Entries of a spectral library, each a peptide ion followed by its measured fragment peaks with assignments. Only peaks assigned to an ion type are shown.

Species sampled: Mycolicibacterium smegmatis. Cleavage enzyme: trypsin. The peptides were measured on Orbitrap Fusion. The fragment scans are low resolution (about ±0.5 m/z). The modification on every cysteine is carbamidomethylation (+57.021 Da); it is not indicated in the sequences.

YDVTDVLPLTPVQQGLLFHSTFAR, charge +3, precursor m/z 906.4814
136.10 = 390 (Y immonium)
175.11 = 290 (y1)
251.13 = 311 (a2)
279.16 = 584 (b2)
378.19 = 317 (b3)
477.34 = 146 (y4-NH3)
576.25 = 226 (b5-H2O)
581.27 = 235 (y5)
594.27 = 323 (b5)
693.44 = 176 (b6)
702.98 = 218 (y12++)
718.41 = 409 (y6)
801.13 = 966 (y14++)
848.39 = 146 (y7-NH3)
851.81 = 545 (y15++)
865.47 = 299 (y7)
956.73 = 1000 (y17++)
978.52 = 302 (y8)
1148.59 = 339 (y10)
1276.71 = 217 (y11)
Certainty: 0.99

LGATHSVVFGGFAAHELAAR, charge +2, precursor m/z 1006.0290
175.11 = 699 (y1)
242.16 = 211 (b3)
325.20 = 181 (b4-H2O)
430.30 = 155 (y4)
452.31 = 455 (a5)
480.23 = 322 (b5)
539.24 = 175 (a6)
549.32 = 275 (b6-H2O)
559.30 = 173 (y5)
567.28 = 390 (b6)
568.24 = 140 (b6 isotope)
638.41 = 194 (a7)
648.43 = 453 (b7-H2O)
649.42 = 149 (b7-H2O isotope)
666.34 = 536 (b7)
667.27 = 181 (b7 isotope)
696.36 = 255 (y6)
765.45 = 279 (b8)
767.45 = 247 (y7)
985.57 = 299 (y9)
1042.55 = 330 (y10)
1043.52 = 170 (y10 isotope)
1099.58 = 726 (y11)
1246.68 = 1000 (y12)
1247.67 = 927 (y12 isotope)
1345.79 = 657 (y13)
Certainty: 0.99